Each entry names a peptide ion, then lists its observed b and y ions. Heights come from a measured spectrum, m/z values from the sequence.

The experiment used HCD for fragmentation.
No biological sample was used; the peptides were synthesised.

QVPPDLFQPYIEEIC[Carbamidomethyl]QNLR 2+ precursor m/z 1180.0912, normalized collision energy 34
175.1190 9 y1+
228.1343 8 b2+
288.2030 4 y2+
325.1870 2 b3+
402.2459 3 y3+
530.3045 3 y4+
690.3351 8 y5+
803.4193 7 y6+
932.4619 9 y7+
1018.0013 2 y16++
1061.5044 14 y8+
1066.5277 51 y17++
1174.5885 7 y9+
1337.6519 8 y10+
1434.7046 100 y11+
1562.7632 17 y12+
1709.8315 12 y13+
1822.9156 4 y14+

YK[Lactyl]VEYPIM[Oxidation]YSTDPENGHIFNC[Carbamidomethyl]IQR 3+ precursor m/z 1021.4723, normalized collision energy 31
175.1190 29 y1+
303.1775 4 y2+
364.1867 100 b2+
416.2616 1 y3+
463.2551 37 b3+
572.7877 4 y9++
592.2977 20 b4+
690.3351 2 y5+
755.3610 6 b5+
837.4036 4 y6+
850.8941 1 y14++
852.4138 1 b6+
950.4877 2 y7+
1112.5332 5 b8+
1144.5680 5 y9+
1275.5966 1 b9+
1362.6287 1 b10+
1380.6196 3 b22++
1578.7032 1 b12+
1950.8763 1 y16+

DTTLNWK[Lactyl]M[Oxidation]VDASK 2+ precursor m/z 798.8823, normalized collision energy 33
147.1128 55 y1+
217.0819 20 b2+
234.1448 56 y2+
305.1819 52 y3+
318.1296 42 b3+
420.2089 58 y4+
431.2137 10 b4+
519.2773 42 y5+
526.7577 12 y8++
545.2566 10 b5+
583.7792 4 y9++
666.3127 85 y6+
731.3359 14 b6+
866.4288 92 y7+
931.4520 5 b7+
1052.5081 73 y8+
1166.5510 100 y9+
1279.6351 16 y10+
1380.6827 5 y11+

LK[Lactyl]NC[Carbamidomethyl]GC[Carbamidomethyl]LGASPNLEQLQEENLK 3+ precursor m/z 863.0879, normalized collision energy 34
147.1128 84 y1+
260.1969 19 y2+
314.2074 42 b2+
374.2398 50 y3+
503.2824 44 y4+
632.3250 60 y5+
645.3025 22 b5+
727.8779 35 y12++
760.3835 69 y6+
873.4677 93 y7+
1001.5262 86 y8+
1130.5688 100 y9+
1243.6528 45 y10+
1357.6958 22 y11+
1454.7485 80 y12+

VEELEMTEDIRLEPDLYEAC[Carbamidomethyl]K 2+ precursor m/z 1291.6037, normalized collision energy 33
147.1128 24 y1+
229.1183 100 b2+
307.1435 85 y2+
358.1609 53 b3+
378.1806 58 y3+
507.2232 63 y4+
783.3705 37 y6+
995.4503 41 y8+
1506.7621 35 y12+
1799.8368 41 b15+

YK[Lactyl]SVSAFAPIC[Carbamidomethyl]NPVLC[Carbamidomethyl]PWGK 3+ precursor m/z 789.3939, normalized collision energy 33
147.1128 21 y1+
204.1343 29 y2+
324.1521 4 y5++
364.1867 32 b2+
390.2136 9 y3+
428.2160 4 b7++
451.2187 14 b3+
463.7345 12 b8++
487.2664 100 y4+
512.2609 8 b9++
637.3192 4 b5+
708.3563 23 b6+
855.4247 5 b7+
926.4618 26 b8+
1023.5146 5 b9+
1136.5986 6 b10+

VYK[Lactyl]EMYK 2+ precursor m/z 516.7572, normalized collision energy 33
147.1128 24 y1+
263.1390 6 b2+
310.1761 22 y2+
385.6913 2 y5++
441.2166 26 y3+
463.2551 6 b3+
467.2230 15 y6++
570.2592 25 y4+
592.2977 3 b4+
770.3753 100 y5+
933.4387 76 y6+

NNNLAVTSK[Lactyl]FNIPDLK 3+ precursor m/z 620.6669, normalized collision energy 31
147.1128 35 y1+
229.0931 25 b2+
236.6419 1 y4++
260.1969 46 y2+
293.1840 1 y5++
343.1360 16 b3+
375.2238 17 y3+
456.2201 26 b4+
472.2766 100 y4+
507.7644 3 b9++
523.7977 3 y8++
527.2573 15 b5+
567.3137 10 y9++
581.2986 8 b10++
585.3607 23 y5+
626.3256 10 b6+
638.3200 6 b11++
699.4036 35 y6+
727.3734 12 b7+
743.3884 1 b13++
816.4538 8 y14++
846.4720 45 y7+
857.4440 5 b15++
1046.5880 9 y8+
1133.6201 8 y9+
1234.6677 3 y10+
1333.7362 1 y11+

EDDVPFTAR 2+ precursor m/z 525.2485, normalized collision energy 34
175.1190 21 y1+
245.0768 3 b2+
246.1561 2 y2+
296.1661 9 y5++
347.2037 6 y3+
360.1038 12 b3+
494.2722 9 y4+
591.3250 100 y5+
690.3933 7 y6+
805.4203 7 y7+
920.4472 1 y8+

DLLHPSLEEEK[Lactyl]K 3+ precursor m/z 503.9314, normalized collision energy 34
147.1128 19 y1+
229.1183 23 b2+
332.1767 1 b6++
342.2024 2 b3+
347.2289 53 y2+
388.7187 1 b7++
476.2715 18 y3+
479.2613 33 b4+
516.2664 8 y8++
584.7958 8 y9++
605.3141 45 y4+
663.3461 23 b6+
697.8799 1 y11++
734.3567 29 y5+
776.4301 11 b7+
847.4407 7 y6+
905.4727 5 b8+
934.4728 11 y7+
1031.5255 100 y8+